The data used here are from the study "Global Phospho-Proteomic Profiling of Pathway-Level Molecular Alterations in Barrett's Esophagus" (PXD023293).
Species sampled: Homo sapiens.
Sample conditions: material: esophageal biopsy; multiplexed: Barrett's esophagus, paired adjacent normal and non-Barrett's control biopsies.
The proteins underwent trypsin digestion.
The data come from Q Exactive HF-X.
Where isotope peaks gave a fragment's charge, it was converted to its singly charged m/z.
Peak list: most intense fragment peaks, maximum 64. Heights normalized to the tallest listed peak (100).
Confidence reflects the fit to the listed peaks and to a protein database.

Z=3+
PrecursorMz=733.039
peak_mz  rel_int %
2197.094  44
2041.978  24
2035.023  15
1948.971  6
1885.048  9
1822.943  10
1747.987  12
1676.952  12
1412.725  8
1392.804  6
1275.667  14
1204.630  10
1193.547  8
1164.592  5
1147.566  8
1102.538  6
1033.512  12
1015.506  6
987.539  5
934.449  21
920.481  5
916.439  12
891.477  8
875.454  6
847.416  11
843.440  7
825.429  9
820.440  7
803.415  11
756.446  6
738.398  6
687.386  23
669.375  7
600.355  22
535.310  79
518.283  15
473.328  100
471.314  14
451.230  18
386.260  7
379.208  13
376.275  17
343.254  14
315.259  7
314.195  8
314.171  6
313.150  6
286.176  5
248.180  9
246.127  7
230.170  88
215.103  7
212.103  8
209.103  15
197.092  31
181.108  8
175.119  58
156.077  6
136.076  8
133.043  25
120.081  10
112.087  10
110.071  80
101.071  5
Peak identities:
| m/z | ion |
|---|---|
| 175.119 | y1+ +R |
| 535.310 | y4+ +GFR |
| 820.440 | y7+ +GLD |
| 891.477 | y8+ +A |
| 1164.592 | y10+ +C(+57.02)L |
| 343.254 | b1+ +(+229.16)-L |
| 471.314 | b2+ +Q |
| 600.355 | b3+ +E |
| 687.386 | b4+ +S |
| 847.416 | b5+ +C(+57.02) |
| 934.449 | b6+ +S |
| 1033.512 | b7+ +V |
| 1193.547 | b8+ +C(+57.02) |
| 314.195 | y2-NH3+ |
| 518.283 | y4-NH3+ |
| 803.415 | y7-NH3+ |
| 987.539 | y9-NH3+ |
| 1147.566 | y10-NH3+ |
| 669.375 | b4-H2O+ |
| 916.439 | b6-H2O+ |
| 1015.506 | b7-H2O+ |
| 315.259 | a1+ |
| 2197.094 | precursor+ |
| 101.071 | imm. Q |
| 112.087 | imm. R-NH3 |
| 120.081 | imm. F |
| 133.043 | imm. C(cam) |
| 230.170 | intact tag |
Ranking: {"(+229.16)-LQESC(+57.02)SVC(+57.02)LAGLDGFRR": "99%"}
Formula: C89[13C]4H154N27[15N]O29S2
Calculated monoisotopic mass: 2196.0982 Da
Explained intensity: 51%
Cleavages seen: 12 of 16
Organism: Homo sapiens
Measured neutral mass: 2196.095 Da